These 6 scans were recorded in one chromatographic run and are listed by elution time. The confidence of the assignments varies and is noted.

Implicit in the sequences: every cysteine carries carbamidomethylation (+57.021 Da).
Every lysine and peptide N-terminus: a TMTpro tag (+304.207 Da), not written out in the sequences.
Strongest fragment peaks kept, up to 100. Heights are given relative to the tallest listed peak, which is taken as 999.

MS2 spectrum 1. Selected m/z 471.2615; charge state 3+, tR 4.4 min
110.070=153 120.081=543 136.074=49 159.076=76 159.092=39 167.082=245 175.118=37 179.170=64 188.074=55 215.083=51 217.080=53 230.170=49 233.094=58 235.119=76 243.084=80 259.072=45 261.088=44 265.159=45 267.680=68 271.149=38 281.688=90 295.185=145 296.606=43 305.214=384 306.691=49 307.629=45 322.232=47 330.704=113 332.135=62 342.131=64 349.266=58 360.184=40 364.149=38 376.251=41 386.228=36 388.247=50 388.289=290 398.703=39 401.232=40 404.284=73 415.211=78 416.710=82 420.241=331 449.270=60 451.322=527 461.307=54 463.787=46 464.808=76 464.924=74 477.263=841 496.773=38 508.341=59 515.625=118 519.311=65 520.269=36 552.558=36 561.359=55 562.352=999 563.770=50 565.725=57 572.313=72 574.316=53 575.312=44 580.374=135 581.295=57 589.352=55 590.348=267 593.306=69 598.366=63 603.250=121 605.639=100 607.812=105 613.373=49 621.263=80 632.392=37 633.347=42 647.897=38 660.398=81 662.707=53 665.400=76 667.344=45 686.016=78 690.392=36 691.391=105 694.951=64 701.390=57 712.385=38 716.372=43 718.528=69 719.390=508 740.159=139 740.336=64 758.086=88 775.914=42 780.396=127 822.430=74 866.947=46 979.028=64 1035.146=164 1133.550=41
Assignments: 562.35 (y2+); 477.26 (b2+); 451.32 (y1+); 719.39 (b4+); 305.21 (intact tag); 420.24 (b1+); 590.35 (b3+); 691.39 (a4+); 822.43 (y4+); 449.27 (a2+); 496.77 (y6++)
Possible sequences:
1) DGLEME(-18.01)K (confidence 0.80)
2) DGLE(-18.01)MEK (confidence 0.05)
3) something else (confidence 0.15)
The peaks do not settle the modification site.

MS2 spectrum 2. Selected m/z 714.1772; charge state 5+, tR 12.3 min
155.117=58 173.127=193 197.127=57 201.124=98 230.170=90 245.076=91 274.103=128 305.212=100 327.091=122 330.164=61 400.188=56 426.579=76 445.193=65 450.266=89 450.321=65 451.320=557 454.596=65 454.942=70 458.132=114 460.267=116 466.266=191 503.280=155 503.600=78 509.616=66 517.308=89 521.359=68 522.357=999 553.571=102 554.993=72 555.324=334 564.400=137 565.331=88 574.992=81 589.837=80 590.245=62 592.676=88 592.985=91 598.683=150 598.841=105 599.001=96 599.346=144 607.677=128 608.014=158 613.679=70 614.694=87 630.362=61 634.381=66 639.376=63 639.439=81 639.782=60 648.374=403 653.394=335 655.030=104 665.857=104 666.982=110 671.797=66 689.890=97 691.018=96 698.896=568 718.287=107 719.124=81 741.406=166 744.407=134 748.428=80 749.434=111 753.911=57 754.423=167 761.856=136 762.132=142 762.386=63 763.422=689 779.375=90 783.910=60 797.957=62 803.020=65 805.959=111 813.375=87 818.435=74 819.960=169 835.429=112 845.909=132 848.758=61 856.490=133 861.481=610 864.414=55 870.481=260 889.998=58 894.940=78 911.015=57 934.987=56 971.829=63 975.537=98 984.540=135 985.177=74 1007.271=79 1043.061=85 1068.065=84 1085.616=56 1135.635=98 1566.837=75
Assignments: 522.36 (y2+); 763.42 (b8++); 861.48 (b10-H2O++); 698.90 (b7++); 451.32 (y1+); 648.37 (b6++); 653.39 (y3+); 555.32 (b4++); 870.48 (b10++); 173.13 (int. VT-CO); 819.96 (b9++); 754.42 (b8-H2O++); 599.35 (b5++ isotope); 984.54 (b12++); 274.10 (int. SGE); 598.84 (b5++); 305.21 (intact tag); 201.12 (int. VT); 975.54 (b12-H2O++); 689.89 (b7-H2O++); 245.08 (int. ED); 589.84 (b5-H2O++); 445.19 (int. TVED); 639.38 (b6-H2O++); 330.16 (int. VTE); 911.02 (b11-H2O++); 864.41 (y13++)
Possible sequences:
1) KQEDSVTELTVEDSGESLEDLMAK as its M+1 isotope (confidence 0.99)
Modified residues: only the fixed ones; Matched intensity: 50%

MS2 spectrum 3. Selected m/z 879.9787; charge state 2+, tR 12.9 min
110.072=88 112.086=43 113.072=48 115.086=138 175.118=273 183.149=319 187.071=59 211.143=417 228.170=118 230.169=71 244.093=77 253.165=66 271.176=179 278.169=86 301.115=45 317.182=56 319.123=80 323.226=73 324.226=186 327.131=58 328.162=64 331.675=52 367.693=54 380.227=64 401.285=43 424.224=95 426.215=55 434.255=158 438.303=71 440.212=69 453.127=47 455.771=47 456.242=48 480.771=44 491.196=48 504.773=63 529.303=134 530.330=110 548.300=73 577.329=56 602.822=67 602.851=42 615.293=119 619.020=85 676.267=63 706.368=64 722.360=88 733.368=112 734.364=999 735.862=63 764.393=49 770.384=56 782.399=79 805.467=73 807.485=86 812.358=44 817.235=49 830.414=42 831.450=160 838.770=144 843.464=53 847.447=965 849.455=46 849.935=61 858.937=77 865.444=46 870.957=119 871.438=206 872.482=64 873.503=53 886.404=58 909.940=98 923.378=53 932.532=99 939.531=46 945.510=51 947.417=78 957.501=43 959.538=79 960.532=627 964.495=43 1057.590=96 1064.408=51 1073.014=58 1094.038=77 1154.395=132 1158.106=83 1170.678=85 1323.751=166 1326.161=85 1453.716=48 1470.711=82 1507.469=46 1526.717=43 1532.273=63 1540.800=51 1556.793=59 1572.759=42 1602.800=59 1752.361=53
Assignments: 734.36 (b4+); 847.45 (b5+); 960.53 (b6+); 324.23 (int. LLP); 434.26 (b1+); 932.53 (a6+); 1057.59 (b7+); 1170.68 (b8+); 782.40 (y7-NH3+); 548.30 (b2+); 706.37 (a4+); 577.33 (a3+); 301.12 (int. NGE); 112.09 (imm(R-NH3)); 830.41 (b5-NH3+)
Possible sequences:
1) ENGELLPILRGEN(+0.98) (confidence 0.90)
Modified residues: deamidation on N13; Matched intensity: 34%

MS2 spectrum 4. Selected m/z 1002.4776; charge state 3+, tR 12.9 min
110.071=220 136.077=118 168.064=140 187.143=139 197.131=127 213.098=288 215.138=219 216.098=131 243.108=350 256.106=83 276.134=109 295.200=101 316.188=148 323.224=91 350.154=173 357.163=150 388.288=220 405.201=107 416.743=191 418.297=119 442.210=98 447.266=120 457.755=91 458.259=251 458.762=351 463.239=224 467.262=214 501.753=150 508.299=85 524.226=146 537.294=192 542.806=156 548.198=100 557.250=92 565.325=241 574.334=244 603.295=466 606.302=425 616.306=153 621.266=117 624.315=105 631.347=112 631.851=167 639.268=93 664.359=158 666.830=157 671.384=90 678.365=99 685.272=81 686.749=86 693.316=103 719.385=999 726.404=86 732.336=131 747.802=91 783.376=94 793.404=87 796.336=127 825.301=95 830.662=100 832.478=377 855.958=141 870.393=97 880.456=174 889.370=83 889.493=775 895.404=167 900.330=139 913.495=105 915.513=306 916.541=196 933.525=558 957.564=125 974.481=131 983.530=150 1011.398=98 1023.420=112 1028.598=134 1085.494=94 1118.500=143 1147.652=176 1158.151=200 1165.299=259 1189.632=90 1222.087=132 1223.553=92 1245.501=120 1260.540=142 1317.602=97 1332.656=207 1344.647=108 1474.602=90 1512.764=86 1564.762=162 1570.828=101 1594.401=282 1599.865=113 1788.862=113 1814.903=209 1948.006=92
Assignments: 719.39 (b4+); 933.53 (b6+); 603.30 (y6-CH4SO+); 606.30 (b3+); 832.48 (b5+); 915.51 (b6-H2O+); 213.10 (y2+); 463.24 (y4+); 110.07 (imm(H)); 1147.65 (b8+); 350.15 (y3+); 895.40 (y8-CH4SO+); 1028.60 (b7-H2O+); 732.34 (y7-CH4SO+); 796.34 (y7+); 136.08 (imm(Y)); 621.27 (y10-H2O++); 1599.87 (b12-H2O+)
Possible sequences:
1) EGDIITLTNQIDENWYEGM(+15.99)LHGH (confidence 0.90)
Modified residues: oxidation on M19; Matched intensity: 30%; Cleavage: one end was not made by the enzyme

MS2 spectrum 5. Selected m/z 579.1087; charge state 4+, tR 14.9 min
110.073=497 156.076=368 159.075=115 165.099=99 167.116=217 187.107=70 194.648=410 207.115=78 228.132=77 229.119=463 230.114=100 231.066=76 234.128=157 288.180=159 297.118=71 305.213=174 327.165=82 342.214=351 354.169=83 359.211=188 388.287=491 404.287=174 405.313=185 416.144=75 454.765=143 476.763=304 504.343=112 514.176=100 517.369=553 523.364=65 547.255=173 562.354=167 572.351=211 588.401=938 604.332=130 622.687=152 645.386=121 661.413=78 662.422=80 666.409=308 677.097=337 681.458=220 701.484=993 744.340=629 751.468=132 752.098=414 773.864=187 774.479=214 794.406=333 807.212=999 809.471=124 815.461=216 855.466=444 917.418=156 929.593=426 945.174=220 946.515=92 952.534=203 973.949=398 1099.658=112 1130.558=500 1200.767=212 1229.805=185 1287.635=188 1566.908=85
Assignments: 701.48 (b4+); 588.40 (b3+); 517.37 (b2+); 110.07 (imm(H)); 855.47 (y7+); 929.59 (b6+); 156.08 (y1+); 476.76 (y8++); 681.46 (b7++); 774.48 (int. KPPF); 952.53 (y8+); 305.21 (intact tag); 404.29 (b1+); 645.39 (int. DKP); 661.41 (int. LDK)
Possible sequences:
1) VLALLDKPPFLTQLH (confidence 0.99)
Modified residues: only the fixed ones; Matched intensity: 35%; Cleavage: one end was not made by the enzyme

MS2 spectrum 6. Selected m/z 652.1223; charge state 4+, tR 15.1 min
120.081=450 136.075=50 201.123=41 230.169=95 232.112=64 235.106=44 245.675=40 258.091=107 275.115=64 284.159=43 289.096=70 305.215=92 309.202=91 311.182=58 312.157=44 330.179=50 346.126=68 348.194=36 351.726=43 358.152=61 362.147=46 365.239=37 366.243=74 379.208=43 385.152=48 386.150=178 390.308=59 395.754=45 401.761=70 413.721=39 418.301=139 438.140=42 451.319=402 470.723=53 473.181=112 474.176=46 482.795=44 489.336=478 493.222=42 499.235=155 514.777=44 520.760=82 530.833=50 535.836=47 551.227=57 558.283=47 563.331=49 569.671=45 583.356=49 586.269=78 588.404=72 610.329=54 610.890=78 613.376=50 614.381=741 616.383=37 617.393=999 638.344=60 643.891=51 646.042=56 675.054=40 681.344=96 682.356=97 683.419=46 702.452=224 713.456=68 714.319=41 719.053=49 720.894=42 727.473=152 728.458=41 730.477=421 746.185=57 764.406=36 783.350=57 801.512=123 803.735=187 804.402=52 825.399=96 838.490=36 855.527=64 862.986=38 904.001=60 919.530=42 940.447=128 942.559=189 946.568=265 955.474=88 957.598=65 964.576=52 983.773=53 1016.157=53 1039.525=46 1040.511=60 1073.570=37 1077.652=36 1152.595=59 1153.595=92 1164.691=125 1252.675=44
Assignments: 617.39 (b3+); 614.38 (y2+); 489.34 (b2+); 120.08 (imm(F)); 730.48 (b4+); 451.32 (y1+); 946.57 (b6-H2O+); 942.56 (y5+); 386.15 (int. PCQ); 499.24 (int. PCQI); 727.47 (y3+); 418.30 (b1+); 1164.69 (b8+); 473.18 (int. SPCQ); 258.09 (int. PC); 305.22 (intact tag); 289.10 (int. CQ); 713.46 (b4-NH3+); 855.53 (y4+); 390.31 (a1+); 964.58 (b6+); 330.18 (int. LFS-H2O); 136.08 (imm(Y)); 235.11 (int. FS); 720.89 (y9++); 201.12 (int. SI); 714.32 (int. PCQISQ); 1077.65 (b7+); 348.19 (int. LFS); 764.41 (y10++); 838.49 (y4-NH3+)
Possible sequences:
1) IAQLFSISPCQISQIYK as its M+1 isotope (confidence 0.99)
Modified residues: only the fixed ones; Matched intensity: 57%

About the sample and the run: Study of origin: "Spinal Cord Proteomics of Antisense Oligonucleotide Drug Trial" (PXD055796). The sample was sourced from Homo sapiens. The digestion used trypsin. Instrument = Orbitrap Astral; fragmentation = HCD.